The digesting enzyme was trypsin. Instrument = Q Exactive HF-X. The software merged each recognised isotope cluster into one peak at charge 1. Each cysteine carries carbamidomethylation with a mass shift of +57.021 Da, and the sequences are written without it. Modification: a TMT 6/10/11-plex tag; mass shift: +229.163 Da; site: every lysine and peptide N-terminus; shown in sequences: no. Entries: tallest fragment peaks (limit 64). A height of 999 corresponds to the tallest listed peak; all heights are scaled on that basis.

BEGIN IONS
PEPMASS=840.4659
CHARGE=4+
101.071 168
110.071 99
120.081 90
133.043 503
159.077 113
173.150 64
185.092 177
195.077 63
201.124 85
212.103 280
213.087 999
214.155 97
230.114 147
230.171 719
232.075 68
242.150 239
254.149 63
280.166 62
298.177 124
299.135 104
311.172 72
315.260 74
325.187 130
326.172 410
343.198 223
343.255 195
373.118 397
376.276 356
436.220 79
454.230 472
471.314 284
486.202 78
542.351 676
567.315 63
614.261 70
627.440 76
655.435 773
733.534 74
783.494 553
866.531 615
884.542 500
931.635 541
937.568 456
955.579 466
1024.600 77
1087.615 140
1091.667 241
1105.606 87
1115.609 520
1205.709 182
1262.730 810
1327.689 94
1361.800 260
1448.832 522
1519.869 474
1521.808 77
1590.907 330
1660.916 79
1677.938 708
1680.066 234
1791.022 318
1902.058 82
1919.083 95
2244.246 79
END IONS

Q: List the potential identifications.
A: IQALQTACPDLQLSAASVGNCPTKK
P(correct): 0.99
Alternatives: nothing close

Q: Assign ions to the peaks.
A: 376.276 y1+, 733.534 y2+, 931.635 y4+, 1091.667 y5+, 1205.709 y6+, 1262.730 y7+, 1361.800 y8+, 1448.832 y9+, 1519.869 y10+, 1590.907 y11+, 1677.938 y12+, 1791.022 y13+, 1919.083 y14+, 2244.246 y17+, 343.255 b1+, 471.314 b2+, 542.351 b3+, 655.435 b4+, 783.494 b5+, 884.542 b6+, 955.579 b7+, 1115.609 b8+, 1327.689 b10+, 1660.916 y12-NH3+, 1902.058 y14-NH3+, 866.531 b6-H2O+, 937.568 b7-H2O+, 315.260 a1+, 627.440 a4+, 1087.615 a8+, 159.077 internal-SA, 185.092 internal-PD-CO, 201.124 internal-LS, 212.103 internal-QT-H2O, 213.087 internal-PD, 214.155 internal-LQ-CO, 230.114 internal-QT, 232.075 internal-AC, 242.150 internal-LQ, 325.187 internal-LQT-H2O, 326.172 internal-PDL, 343.198 internal-LQT, 373.118 internal-CPD, 454.230 internal-PDLQ, 486.202 internal-CPDL, 567.315 internal-PDLQL, 101.071 imm Q, 133.043 imm C(cam), 230.171 intact tag

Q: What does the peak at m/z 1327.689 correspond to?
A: The signal at m/z 1327.689 is annotated b10+: the first 10 residues (IQALQTACPD), charge 1+.

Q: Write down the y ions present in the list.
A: y1, y2, y4, y5, y6, y7, y8, y9, y10, y11, y12, y13, y14 and y17.

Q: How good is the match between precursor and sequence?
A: The deviation from the calculated m/z of 840.4662 is -0.4 ppm.

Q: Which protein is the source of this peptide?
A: Pericentriolar material 1 protein (PCM1, Q15154), residues 763 to 787.